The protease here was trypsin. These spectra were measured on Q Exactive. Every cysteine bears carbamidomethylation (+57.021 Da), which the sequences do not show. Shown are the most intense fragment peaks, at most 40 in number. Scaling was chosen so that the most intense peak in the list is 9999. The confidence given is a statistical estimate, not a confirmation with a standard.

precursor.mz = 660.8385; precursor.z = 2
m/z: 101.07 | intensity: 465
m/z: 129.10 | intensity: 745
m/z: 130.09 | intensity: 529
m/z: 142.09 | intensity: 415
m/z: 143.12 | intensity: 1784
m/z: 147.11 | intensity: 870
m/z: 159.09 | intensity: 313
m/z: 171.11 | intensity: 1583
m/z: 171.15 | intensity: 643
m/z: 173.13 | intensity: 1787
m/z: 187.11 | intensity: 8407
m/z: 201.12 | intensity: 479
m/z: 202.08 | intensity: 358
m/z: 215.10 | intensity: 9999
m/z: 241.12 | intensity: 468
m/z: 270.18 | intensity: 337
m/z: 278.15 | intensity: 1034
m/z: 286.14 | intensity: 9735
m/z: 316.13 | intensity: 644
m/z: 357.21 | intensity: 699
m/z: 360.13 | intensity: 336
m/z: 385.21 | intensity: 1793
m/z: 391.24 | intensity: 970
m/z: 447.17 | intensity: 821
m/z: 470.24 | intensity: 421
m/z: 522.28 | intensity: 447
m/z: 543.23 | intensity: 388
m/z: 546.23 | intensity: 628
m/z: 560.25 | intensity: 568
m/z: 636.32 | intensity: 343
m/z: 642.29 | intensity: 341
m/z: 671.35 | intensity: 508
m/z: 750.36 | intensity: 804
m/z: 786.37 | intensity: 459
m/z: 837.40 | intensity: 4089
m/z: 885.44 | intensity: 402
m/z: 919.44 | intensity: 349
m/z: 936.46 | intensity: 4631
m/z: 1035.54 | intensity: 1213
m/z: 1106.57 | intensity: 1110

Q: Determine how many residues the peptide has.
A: It contains 12 residues.

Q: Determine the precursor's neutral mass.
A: With 1.00728 as the proton mass, (m/z − 1.00728) × 2 = 1319.662 Da.

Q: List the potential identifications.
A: DVAVVSNNMLMK
Posterior probability: 99%

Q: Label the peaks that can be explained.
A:
y1-18	129.10
y1-17	130.09
internal-VA-28	143.12
y1	147.11
internal-VA	171.11
a2	187.11
internal-SN	202.08
b2	215.10
internal-VAV	270.18
y2	278.15
b3	286.14
internal-SNN	316.13
a4	357.21
internal-NNM	360.13
b4	385.21
y3	391.24
internal-SNNM	447.17
y4	522.28
y5	636.32
y6	750.36
y7	837.40
y8-17	919.44
y8	936.46
y9	1035.54
y10	1106.57

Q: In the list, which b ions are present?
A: b2, b3 and b4.

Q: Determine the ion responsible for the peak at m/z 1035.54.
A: m/z 1035.54: y9, the last 9 residues (VVSNNMLMK), charge 1+.